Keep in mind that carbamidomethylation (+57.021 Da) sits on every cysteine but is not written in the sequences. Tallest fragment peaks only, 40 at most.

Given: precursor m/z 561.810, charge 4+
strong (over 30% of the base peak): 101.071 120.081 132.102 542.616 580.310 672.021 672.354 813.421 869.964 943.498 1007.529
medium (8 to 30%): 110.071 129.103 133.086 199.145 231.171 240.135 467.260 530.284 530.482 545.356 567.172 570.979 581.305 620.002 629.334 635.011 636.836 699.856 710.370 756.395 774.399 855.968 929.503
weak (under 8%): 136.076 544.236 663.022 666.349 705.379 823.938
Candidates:
* (pyro)-QKQVPAHARDFHINLFQVL | confident, 99%
Share of listed intensity explained: 73%; Bond coverage: 9 of 18; Neutral mass: 2243.211 Da
Fragment assignments:
132.102  y1
231.171  y2
240.135  b2
467.260  b4
699.856  b12++
756.395  b13++
813.421  b14++
542.616  b14+++
869.964  b15++
580.310  b15+++
943.498  b16++
629.334  b16+++
1007.529  b17++
672.021  b17+++
101.071  Q immonium
110.071  H immonium
120.081  F immonium
672.354  b17+++ M+1

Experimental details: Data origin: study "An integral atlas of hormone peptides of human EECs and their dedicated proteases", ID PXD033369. Origin (species): Homo sapiens. Recorded for this sample: genotype: wild type. Measurement was carried out with no protease digestion. Data acquired on Orbitrap Exploris 480.